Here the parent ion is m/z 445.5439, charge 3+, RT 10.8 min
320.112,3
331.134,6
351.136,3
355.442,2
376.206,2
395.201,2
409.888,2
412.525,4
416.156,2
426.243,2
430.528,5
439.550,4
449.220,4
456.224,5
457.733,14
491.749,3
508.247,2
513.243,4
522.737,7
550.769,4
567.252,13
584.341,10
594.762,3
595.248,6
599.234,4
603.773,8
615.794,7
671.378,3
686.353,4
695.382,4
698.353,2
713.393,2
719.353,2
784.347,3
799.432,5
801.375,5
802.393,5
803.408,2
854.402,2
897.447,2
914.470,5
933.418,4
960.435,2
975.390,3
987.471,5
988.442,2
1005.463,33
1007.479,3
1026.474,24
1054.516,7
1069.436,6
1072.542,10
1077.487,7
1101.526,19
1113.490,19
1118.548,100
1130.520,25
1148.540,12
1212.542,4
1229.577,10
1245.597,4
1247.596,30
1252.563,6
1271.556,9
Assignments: 320.112 -> y2 +DW | 1005.463 -> y8 | 1118.548 -> y9 +I | 1247.596 -> y10 +E | 508.247 -> b9^2+ | 1130.520 -> b10 +D | 987.471 -> y8-18 | 988.442 -> y8-17 | 1101.526 -> y9-17 | 550.769 -> y9-18^2+ | 1229.577 -> y10-18 | 615.794 -> y10-17^2+ | 1113.490 -> b10-17 | 439.550 -> prec-18^3+
Top candidate: SEIGREKSQDW (confidence 80%); or something unlisted (confidence 20%)

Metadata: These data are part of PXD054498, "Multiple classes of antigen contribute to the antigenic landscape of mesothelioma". Derived from Homo sapiens. Recorded for this sample: material: pleural effusion cells; clinical group: epithelioid malignant pleural mesothelioma; extract: HLA class I peptides (W6/32 immunoprecipitation). The experiment did not involve protease digestion of the sample. Acquired on Bruker Daltonics timsTOF series.